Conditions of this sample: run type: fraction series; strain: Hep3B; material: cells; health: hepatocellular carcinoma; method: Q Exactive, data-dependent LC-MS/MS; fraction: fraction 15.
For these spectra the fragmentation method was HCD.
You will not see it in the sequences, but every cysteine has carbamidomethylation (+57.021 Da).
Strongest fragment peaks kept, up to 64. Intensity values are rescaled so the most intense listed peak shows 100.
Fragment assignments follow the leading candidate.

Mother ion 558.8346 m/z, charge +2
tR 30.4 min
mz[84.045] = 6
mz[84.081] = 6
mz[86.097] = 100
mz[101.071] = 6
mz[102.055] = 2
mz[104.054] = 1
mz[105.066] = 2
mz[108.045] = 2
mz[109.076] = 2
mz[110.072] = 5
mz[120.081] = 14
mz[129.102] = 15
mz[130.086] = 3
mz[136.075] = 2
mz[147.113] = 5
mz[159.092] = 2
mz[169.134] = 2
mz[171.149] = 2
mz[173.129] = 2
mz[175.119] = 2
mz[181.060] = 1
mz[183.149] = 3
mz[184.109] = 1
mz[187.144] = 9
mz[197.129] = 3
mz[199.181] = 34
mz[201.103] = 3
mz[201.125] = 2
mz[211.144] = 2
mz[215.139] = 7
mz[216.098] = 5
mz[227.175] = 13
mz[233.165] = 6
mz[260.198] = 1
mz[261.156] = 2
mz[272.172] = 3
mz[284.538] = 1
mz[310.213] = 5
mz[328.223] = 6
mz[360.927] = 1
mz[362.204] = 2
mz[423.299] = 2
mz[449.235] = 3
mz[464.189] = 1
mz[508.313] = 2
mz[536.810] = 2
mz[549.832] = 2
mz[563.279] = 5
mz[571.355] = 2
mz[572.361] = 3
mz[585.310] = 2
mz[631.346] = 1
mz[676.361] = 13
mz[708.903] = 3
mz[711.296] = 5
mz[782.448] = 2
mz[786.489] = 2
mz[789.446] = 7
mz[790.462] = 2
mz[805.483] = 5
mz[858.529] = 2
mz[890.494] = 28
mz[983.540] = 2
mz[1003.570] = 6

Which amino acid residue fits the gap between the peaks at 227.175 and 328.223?
The residue matching the gap of 101.048 is threonine (T), residue mass 101.048.

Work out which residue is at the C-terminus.
K, that is, lysine.

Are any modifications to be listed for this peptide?
None.

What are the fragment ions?
y1 +K 147.11, y2 +N 261.16, y3 +T 362.20, y4 +S 449.24, y5 +N 563.28, y6 +L 676.36, y7 +L 789.45, y8 +T 890.49, y9 +L 1003.57, b2 +IL 227.18, b3 +T 328.22, y1-18 129.10, y1-17 130.09, b3-18 310.21, b4-18 423.30, a2 199.18, p-18^2 549.83, internal LT-28 187.14, internal LT-18 197.13, internal LT 215.14, internal TN 216.10, Imm-K-17 84.08, Imm-L/I 86.10

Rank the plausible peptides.
ILTLLNSTNK
Chance of being right: 99%

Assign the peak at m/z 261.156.
The ion at m/z 261.156 is y2, corresponding to the last 2 residues (NK), charge 1+.

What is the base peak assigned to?
The peak at m/z 86.097 belongs to Imm-L/I, i.e. the immonium ion of leucine or isoleucine.

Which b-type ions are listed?
b2 and b3.

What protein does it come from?
Spectrin alpha chain, non-erythrocytic 1 (SPTAN1, Q13813), residues 993 to 1002.